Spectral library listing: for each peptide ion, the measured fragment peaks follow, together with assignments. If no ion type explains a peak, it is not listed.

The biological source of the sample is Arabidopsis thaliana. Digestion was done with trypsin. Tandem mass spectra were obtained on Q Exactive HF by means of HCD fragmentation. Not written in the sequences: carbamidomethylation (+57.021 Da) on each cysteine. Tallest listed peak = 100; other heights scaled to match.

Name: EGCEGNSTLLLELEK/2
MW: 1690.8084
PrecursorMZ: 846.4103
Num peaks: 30
102.055 9 a1
129.102 18 y1-18
130.086 5 y1-17
133.043 43 Imm-C(cam)
147.113 22 y1
218.059 5 internal GC
258.144 18 y2-18
276.156 27 y2
290.081 26 internal CE
329.091 100 b3-18
347.102 52 b3
389.239 47 y3
458.134 20 b4-18
476.143 9 b4
500.270 10 y4-18
515.156 11 b5-18
518.281 65 y4
629.195 12 b6-18
630.173 6 b6-17
631.367 52 y5
716.231 12 b7-18
744.455 46 y6
857.536 26 y7
958.584 39 y8
1045.617 53 y9
1159.656 29 y10
1199.653 10 y11-17
1216.677 69 y11
1328.700 10 y12-17
1345.715 29 y12
Confidence in the match: very strong

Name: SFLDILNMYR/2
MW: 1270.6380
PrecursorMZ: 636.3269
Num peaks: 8
120.081 53 Imm-F
207.113 100 a2
235.107 70 b2
583.258 19 y4
696.345 57 y5
809.440 29 y6
924.456 58 y7
1037.547 20 y8
Confidence in the match: very strong